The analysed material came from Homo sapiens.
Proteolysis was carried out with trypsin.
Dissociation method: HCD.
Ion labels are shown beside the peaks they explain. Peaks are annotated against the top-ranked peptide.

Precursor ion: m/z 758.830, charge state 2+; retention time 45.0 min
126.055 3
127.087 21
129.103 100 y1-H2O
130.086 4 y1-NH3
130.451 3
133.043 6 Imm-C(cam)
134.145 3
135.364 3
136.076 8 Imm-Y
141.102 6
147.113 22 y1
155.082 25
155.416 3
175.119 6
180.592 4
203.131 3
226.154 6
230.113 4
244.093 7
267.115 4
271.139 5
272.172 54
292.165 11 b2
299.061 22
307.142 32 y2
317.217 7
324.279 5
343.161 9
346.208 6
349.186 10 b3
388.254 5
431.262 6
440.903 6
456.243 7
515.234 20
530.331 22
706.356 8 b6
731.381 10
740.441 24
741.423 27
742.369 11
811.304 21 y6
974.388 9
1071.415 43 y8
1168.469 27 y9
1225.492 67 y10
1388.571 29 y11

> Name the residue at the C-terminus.
K (lysine).

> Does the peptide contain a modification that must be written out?
Yes, the following: carbamidomethylation on C8 and carbamidomethylation on C11.

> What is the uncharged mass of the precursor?
1515.645 Da, i.e. (m/z − 1.00728) × 2.

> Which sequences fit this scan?
KYGPPYSC(cam)EQC(cam)K [99%]

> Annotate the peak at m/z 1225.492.
Ion: y10. m/z: 1225.492. Corresponds to the last 10 residues (GPPYSCEQCK), charge 1+.

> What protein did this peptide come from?
Protein FAM76A (FAM76A, Q8TAV0), residues 94 to 105.